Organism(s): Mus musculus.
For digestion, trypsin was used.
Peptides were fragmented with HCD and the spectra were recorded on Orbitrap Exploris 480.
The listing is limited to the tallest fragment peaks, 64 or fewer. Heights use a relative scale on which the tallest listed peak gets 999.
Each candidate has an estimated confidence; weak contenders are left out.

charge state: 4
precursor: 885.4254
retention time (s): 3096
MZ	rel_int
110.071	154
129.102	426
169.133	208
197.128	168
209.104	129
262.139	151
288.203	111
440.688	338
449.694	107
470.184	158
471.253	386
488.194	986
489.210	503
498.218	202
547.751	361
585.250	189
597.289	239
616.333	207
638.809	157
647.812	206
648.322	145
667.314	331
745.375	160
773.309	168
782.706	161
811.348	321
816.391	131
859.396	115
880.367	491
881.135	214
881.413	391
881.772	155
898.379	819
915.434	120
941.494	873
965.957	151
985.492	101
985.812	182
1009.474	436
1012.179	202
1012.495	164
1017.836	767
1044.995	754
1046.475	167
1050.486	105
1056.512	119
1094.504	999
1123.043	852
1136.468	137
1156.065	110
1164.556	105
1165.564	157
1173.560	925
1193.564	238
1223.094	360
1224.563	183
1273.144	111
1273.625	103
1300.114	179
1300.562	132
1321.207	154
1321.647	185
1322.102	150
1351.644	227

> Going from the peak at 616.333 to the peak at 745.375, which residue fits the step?
Between the peaks lies a gap of 129.042, matching glutamate (E), for which the residue mass is 129.043.

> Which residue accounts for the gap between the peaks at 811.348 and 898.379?
Subtraction gives 87.031, which matches the residue mass of serine (S) (87.032).

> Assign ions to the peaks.
262.139 y_2 | 616.333 y_5 | 745.375 y_6 | 941.494 y_8 | 471.253 y_8^2 | 915.434 y_15^2 | 965.957 y_16^2 | 1009.474 y_17^2 | 1044.995 y_18^2 | 1123.043 y_20^2 | 1173.560 y_21^2 | 782.706 y_21^3 | 1223.094 y_22^2 | 985.492 y_27^3 | 488.194 b_4 | 585.250 b_5 | 811.348 b_7 | 898.379 b_8 | 449.694 b_8^2 | 498.218 b_9^2 | 1094.504 b_10 | 547.751 b_10^2 | 1193.564 b_11 | 597.289 b_11^2 | 647.812 b_12^2 | 1351.644 b_13 | 1017.836 b_28^3 | 129.102 y_1-18 | 1164.556 y_21-18^2 | 470.184 b_4-18 | 880.367 b_8-18 | 440.688 b_8-18^2 | 489.210 b_9-18^2 | 638.809 b_12-18^2 | 667.314 b_13-18^2 | 169.133 internal-PV-28 | 197.128 internal-PV

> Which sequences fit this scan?
* (ac)-SDKDPPESPVVTGVASTLKDENC(cam)EPVEKPEDK - very strong, 99%

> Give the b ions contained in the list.
b4, b5, b7, b8, b9, b10, b11, b12, b13 and b28.

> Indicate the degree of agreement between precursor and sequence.
The calculated m/z is 885.4240, so the error is +1.6 ppm.